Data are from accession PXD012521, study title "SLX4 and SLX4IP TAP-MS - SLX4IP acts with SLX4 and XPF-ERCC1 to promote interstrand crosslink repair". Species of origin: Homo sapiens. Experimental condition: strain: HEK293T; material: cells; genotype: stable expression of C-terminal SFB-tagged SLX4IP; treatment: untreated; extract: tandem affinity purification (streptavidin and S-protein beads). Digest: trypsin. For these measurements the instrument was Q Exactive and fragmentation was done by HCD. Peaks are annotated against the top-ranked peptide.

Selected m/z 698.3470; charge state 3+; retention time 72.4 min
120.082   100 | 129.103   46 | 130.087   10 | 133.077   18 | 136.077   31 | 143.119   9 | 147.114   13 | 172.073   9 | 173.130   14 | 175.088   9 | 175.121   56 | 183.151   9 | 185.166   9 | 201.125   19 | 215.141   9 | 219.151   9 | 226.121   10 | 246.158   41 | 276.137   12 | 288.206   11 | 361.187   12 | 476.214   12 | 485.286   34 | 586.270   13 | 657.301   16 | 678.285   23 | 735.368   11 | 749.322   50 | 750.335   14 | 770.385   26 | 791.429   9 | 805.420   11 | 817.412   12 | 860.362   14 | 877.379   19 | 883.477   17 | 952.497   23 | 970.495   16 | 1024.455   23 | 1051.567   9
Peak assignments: y1 at 175.121; y2 at 246.158; y3 at 361.187; y4 at 476.214; y5 at 678.285; y6 at 749.322; y7 at 877.379; y8 at 1024.455; b5 at 586.270; b6 at 657.301; b7 at 770.385; b8 at 883.477; b9 at 970.495; y7-NH3 at 860.362; b9-H2O at 952.497; b10-H2O at 1051.567; internal-LS-CO at 173.130; internal-LS at 201.125; internal-FQ at 276.137; immonium F at 120.082
Interpretation: FSDHVALLSVFQAW(ox)DDAR
How sure: high, 90%
Not ruled out: none
Modified residues: oxidation on W14
Error: +8.5 ppm
Cleavages seen: 13 of 17
Protein match: ATP-dependent RNA helicase A (DHX9, Q08211)
Protein positions: 912-929
Neutral mass: 2092.019 Da
Residues the ladder does not order: F1-V5